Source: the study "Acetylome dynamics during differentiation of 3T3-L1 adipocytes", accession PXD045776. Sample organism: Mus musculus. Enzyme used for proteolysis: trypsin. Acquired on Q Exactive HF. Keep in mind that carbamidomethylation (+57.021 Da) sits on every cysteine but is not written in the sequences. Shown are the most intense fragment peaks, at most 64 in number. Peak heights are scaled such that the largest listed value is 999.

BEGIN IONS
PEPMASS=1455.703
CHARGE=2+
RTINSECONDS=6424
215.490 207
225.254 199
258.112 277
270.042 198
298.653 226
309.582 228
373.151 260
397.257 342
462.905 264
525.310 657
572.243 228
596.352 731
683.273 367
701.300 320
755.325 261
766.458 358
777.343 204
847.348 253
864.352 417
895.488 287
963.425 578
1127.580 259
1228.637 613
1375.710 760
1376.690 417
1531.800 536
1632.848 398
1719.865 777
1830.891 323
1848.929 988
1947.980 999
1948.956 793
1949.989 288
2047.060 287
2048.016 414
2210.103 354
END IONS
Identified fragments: 397.26 -> y3 +HLK, 525.31 -> y5 +GA, 596.35 -> y6 +A, 766.46 -> y7 +K(ac), 895.49 -> y8 +E, 1127.58 -> y10 +TM, 1228.64 -> y11 +T, 1375.71 -> y12 +F, 1531.80 -> y14 +GV, 1632.85 -> y15 +T, 1719.87 -> y16 +S, 1848.93 -> y17 +E, 1947.98 -> y18 +V, 2047.06 -> y19 +V, 2210.10 -> y20 +Y, 373.15 -> b3 +WGE, 572.24 -> b6 +AGA, 701.30 -> b7 +E, 864.35 -> b8 +Y, 963.43 -> b9 +V, 1830.89 -> y17-H2O, 683.27 -> b7-H2O
Putative peptide: WGEAGAEYVVESTGVFTTMEK(ac)AGAHLK
Confidence: 0.98
Monoisotopic mass: 2909.3906 Da
Bond coverage: 17 of 26
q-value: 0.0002
Order not shown by the fragments: W1-E3, A4-A6, G14-V15, T18-M19, G23-A24, H25-K27